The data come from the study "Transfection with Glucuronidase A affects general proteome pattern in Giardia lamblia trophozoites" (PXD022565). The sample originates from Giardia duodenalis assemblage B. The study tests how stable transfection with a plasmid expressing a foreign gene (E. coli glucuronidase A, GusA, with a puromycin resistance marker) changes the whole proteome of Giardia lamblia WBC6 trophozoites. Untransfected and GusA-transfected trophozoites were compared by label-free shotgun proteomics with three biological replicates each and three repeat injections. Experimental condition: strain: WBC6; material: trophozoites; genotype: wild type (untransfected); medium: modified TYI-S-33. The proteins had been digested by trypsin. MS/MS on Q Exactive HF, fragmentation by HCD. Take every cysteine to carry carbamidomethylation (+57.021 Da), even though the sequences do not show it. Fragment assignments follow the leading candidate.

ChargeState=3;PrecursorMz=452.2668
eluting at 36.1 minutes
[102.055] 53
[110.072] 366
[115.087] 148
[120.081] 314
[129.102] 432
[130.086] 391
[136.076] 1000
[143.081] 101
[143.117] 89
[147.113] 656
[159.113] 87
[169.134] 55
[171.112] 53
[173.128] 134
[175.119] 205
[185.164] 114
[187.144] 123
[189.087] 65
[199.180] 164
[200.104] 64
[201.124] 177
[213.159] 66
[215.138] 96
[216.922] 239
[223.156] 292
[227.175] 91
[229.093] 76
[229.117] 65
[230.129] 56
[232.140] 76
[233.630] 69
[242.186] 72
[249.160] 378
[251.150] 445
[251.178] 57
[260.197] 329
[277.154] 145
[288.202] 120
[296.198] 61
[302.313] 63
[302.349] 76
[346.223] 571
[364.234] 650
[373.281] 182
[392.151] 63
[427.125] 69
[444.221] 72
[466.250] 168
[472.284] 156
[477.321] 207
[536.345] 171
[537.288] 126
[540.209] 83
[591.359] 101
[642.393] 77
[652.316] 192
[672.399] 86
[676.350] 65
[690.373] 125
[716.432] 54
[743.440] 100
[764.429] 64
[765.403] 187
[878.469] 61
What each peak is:
m/z 147.113: y1+
m/z 260.197: y2+
m/z 373.281: y3+
m/z 187.144: y3++
m/z 536.345: y4+
m/z 764.429: y6+
m/z 878.469: y7+
m/z 251.150: b2+
m/z 364.234: b3+
m/z 477.321: b4+
m/z 591.359: b5+
m/z 129.102: y1-H2O+
m/z 130.086: y1-NH3+
m/z 242.186: y2-H2O+
m/z 346.223: b3-H2O+
m/z 223.156: a2+
m/z 199.180: int IL-CO
m/z 227.175: int IL
m/z 229.093: int NN
m/z 249.160: int YL-CO
m/z 277.154: int YL
m/z 110.072: imm. H
m/z 136.076: imm. Y
Peptide call: HILLNNNYLIK (very strong)
Mods: none | Intensity explained: 62% | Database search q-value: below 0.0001 | Source protein: pyruvate dehydrogenase (NADP(+)) (QR46_1528, A0A132NWP1) | Position in protein: 1019-1029 | Species: Giardia duodenalis | Measured neutral mass: 1353.779 Da | Order not shown by the fragments: H1-I2